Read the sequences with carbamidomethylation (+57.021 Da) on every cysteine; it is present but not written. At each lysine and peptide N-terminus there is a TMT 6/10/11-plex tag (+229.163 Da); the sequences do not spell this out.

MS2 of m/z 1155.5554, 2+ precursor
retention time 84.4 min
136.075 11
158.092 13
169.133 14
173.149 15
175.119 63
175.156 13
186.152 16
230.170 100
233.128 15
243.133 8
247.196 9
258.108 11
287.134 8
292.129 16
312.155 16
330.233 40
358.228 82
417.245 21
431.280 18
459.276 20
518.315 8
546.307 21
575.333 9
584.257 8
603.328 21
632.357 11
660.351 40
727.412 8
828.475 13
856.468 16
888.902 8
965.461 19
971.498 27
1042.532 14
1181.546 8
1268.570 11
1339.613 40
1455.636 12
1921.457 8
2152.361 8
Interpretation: QTSGGPVDASSEYQQELER [99%]
Formula: C93[13C]4H153N26[15N]O38; Calculated mass: 2309.0974 Da; Bond coverage: 12 of 18; Neutral mass: 2309.096 Da; Stretches of unproven order: P6-V7, S11-E12, Y13-E16, L17-E18
Annotation: 230.170 whole tag, 358.228 b_1, 175.119 y_1, 1339.613 y_11, 660.351 b_5, 330.233 a_1, 971.498 b_8, 603.328 b_4, 417.245 y_3, 546.307 b_3, 459.276 b_2, 965.461 y_7, 431.280 a_2, 312.155 int PVD, 292.129 int YQ, 856.468 b_7, 1042.532 b_9, 158.092 y_1-NH3, 828.475 a_7, 136.075 Imm-Y, 632.357 a_5, 1268.570 y_10, 258.108 int QE, 575.333 a_4, 287.134 y_2-NH3, 1181.546 y_9, 243.133 int EL, 518.315 a_3

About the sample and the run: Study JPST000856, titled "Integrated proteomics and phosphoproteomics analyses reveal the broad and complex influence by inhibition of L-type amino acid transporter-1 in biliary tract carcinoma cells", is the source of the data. The material is from Homo sapiens. Proteins were proteolysed with trypsin. MS instrument: Q Exactive.